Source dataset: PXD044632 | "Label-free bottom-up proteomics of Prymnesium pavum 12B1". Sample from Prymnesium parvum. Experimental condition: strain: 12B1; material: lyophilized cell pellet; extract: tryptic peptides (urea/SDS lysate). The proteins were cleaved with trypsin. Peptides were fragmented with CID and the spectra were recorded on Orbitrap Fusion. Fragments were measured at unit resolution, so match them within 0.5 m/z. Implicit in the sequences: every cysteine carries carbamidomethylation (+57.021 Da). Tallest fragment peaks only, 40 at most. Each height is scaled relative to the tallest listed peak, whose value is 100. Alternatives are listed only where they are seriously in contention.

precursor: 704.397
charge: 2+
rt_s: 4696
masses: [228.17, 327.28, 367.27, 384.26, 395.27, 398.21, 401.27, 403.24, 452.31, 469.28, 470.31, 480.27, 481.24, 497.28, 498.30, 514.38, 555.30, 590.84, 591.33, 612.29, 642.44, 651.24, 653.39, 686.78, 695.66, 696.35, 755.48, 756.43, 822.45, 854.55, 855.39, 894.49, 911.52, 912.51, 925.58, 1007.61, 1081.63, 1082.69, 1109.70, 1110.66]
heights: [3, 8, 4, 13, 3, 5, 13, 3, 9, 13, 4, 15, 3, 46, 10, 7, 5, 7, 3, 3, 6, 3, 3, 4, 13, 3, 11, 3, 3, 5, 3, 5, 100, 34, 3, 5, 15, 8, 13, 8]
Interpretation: NLVGIPGGANSPLAK
Estimated probability: 90%
Other candidates: n/a
Modified residues: none; Formula: C62H106N18O19; Theoretical neutral mass: 1406.7882 Da; Explained intensity: 69%; Bond coverage: 4 of 14; Protein: peptide-methionine (S)-S-oxide reductase (AB1Y20_009770, A0AB34K5G6); Residues: 167-181; Organism: Prymnesium parvum
What each peak is:
ion	m/z
b2	228.17
b3	327.28
b4-NH3	367.27
b4	384.26
a5	469.28
b5-NH3	480.27
b5-NH3 isotope	481.24
b5	497.28
y13 2+	590.84
y6-NH3	612.29
p-H2O 2+	695.66
y10-NH3	894.49
y10	911.52
y10 isotope	912.51
y11-NH3	1007.61
y12	1081.63
y12 isotope	1082.69